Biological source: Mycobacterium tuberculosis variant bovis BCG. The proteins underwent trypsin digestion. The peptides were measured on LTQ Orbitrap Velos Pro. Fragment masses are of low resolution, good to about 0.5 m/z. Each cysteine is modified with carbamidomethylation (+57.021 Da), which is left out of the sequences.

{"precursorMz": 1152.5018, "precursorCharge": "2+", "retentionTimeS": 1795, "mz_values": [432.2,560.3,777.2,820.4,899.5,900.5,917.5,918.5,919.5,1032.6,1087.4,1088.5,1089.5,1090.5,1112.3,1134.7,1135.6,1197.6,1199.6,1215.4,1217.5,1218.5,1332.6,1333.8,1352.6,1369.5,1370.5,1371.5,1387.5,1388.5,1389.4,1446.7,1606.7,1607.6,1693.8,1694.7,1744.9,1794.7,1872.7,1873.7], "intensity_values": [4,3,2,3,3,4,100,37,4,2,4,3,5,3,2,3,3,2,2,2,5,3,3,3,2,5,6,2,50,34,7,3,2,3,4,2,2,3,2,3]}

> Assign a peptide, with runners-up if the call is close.
AGFSFTSCNDQGDPPYQGTVR - secure, 99%

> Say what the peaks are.
432.2 y(4)
560.3 y(5)
820.4 y(7)
899.5 y(8)-18
900.5 y(8)-17
917.5 y(8)
918.5 y(8)+i
1032.6 y(9)
1087.4 b(10)
1089.5 y(10)
1090.5 y(10)+i
1197.6 b(11)-18
1199.6 y(11)-18
1215.4 b(11)
1217.5 y(11)
1218.5 y(11)+i
1332.6 y(12)
1369.5 b(13)-18
1370.5 b(13)-17
1371.5 b(13)-17+i
1387.5 b(13)
1388.5 b(13)+i
1446.7 y(13)
1606.7 y(14)
1607.6 y(14)+i
1693.8 y(15)
1694.7 y(15)+i
1794.7 y(16)
1872.7 b(17)
1873.7 b(17)+i

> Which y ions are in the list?
y4, y5, y7, y8, y9, y10, y11, y12, y13, y14, y15 and y16.

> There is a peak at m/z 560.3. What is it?
At m/z 560.3 the ion is y(5), which denotes the last 5 residues (QGTVR), charge 1+.

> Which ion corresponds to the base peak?
That peak, m/z 917.5, is y(8): the last 8 residues (PPYQGTVR), charge 1+.